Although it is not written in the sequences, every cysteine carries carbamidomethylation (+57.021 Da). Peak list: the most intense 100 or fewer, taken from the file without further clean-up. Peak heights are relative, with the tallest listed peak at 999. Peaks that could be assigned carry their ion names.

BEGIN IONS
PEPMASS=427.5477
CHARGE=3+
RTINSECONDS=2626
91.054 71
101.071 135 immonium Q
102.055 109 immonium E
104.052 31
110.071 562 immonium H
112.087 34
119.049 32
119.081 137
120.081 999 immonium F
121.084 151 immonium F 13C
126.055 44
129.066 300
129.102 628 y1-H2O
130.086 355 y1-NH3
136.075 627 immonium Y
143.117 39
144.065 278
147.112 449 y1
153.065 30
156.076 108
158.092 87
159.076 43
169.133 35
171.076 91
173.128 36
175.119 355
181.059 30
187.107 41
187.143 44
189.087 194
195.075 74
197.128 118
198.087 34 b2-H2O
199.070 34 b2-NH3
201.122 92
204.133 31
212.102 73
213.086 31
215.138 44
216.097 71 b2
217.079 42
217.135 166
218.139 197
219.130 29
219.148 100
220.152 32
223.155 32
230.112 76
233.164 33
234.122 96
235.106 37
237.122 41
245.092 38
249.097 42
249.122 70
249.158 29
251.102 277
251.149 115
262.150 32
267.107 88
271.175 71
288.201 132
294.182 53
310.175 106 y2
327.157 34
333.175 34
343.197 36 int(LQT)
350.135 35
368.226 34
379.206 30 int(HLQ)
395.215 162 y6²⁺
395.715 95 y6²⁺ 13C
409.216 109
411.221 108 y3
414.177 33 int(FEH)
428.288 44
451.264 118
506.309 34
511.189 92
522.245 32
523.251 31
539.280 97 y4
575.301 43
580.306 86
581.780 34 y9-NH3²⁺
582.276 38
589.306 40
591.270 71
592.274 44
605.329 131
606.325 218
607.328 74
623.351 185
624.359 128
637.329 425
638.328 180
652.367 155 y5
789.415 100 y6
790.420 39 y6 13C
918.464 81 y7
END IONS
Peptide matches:
- TNFEHLQTYK: 0.99
Modified residues: none
Molecular formula: C58H85N15O18
Precursor mass error: +1.2 ppm
Share of listed intensity explained: 44%
Cleavages seen: 8 of 9
Protein's organism: Mytilus edulis
Measured neutral mass: 1279.621 Da
Order not fixed by the main ion series: T1-N2

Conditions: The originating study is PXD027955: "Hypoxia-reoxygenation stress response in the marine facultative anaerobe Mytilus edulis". Sample from Mytilus edulis. Recorded for this sample: material: digestive gland mitochondria; extract: phosphoprotein enrichment; treatment: normoxic control. The digesting enzyme was trypsin. The mass spectrometer was Q Exactive.